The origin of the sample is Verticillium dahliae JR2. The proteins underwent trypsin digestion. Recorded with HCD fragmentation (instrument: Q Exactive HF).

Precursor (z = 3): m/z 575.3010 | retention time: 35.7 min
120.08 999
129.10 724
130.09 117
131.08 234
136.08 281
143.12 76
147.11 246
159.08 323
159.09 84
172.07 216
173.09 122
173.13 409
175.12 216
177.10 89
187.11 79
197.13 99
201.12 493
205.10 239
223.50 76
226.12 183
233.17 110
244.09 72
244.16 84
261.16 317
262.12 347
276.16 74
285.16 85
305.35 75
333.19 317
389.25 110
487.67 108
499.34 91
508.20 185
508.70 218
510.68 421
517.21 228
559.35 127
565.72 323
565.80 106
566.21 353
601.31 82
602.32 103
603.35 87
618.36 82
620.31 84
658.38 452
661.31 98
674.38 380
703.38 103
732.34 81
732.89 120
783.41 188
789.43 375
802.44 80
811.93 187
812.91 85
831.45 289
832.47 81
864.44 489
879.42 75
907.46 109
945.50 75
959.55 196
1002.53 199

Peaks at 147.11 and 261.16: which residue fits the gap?
That is a gap of 114.05, so it matches asparagine (N) (residue mass 114.04).

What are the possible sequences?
{"TGSNEYLKDLTQLNK": 0.99}

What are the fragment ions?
[(129.10, "y1-H2O+"), (130.09, "y1-NH3+"), (131.08, "y2++"), (136.08, "imm. Y"), (147.11, "y1+"), (159.08, "b2+"), (261.16, "y2+"), (603.35, "y5+"), (618.36, "y10++"), (783.41, "y13++"), (811.93, "y14++"), (831.45, "y7+"), (959.55, "y8+")]

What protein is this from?
Alpha-1,4 glucan phosphorylase (VDGE_08981, A0A444S5B1), residues 603 to 617 (shared; other genes: 1).

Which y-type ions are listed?
y1, y2, y5, y7, y8, y10, y13 and y14.

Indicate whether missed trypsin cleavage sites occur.
No cut occurred after K8, so the count is 1.